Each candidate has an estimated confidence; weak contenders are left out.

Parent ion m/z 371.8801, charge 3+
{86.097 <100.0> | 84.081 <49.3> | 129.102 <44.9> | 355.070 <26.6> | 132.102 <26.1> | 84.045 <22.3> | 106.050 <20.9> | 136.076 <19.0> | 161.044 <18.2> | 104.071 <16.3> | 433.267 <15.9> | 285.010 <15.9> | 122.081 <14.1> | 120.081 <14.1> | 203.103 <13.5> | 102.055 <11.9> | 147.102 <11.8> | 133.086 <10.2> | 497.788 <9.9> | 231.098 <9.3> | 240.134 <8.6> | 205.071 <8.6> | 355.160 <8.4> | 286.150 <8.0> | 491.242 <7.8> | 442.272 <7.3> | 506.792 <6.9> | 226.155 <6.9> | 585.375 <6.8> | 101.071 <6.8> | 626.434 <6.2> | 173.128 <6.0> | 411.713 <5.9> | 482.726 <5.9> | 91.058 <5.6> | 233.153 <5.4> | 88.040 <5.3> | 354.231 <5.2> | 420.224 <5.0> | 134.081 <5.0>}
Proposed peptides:
- TEEQLRPKL [99%]
Mods: none
Elemental formula: C48H84N14O16
Calculated monoisotopic mass: 1112.6190 Da
Precursor error: -0.5 ppm
Intensity explained: 47%
Cleavages seen: 4 of 8
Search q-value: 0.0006
Stretches of unproven order: E3-Q4, L5-K8
Ion assignments: immonium L/I 86.097; immonium K-NH3 84.081; y1+ 132.102; immonium E-H2O 84.045; y7-H2O++ 433.267; a2+ 203.103; immonium E 102.055; y8-H2O++ 497.788; b2+ 231.098; y7++ 442.272; y8++ 506.792; immonium Q 101.071; y5+ 626.434

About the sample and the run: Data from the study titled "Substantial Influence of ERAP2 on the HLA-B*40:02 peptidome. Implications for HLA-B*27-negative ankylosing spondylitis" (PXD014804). Sample from Homo sapiens. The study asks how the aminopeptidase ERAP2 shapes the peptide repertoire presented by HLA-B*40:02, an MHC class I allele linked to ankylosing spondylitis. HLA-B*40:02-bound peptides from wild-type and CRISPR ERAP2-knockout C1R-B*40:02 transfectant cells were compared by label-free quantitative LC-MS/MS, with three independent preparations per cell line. Digestion enzyme: none used. Mass spectrometer: Q Exactive. Fragmentation method: HCD.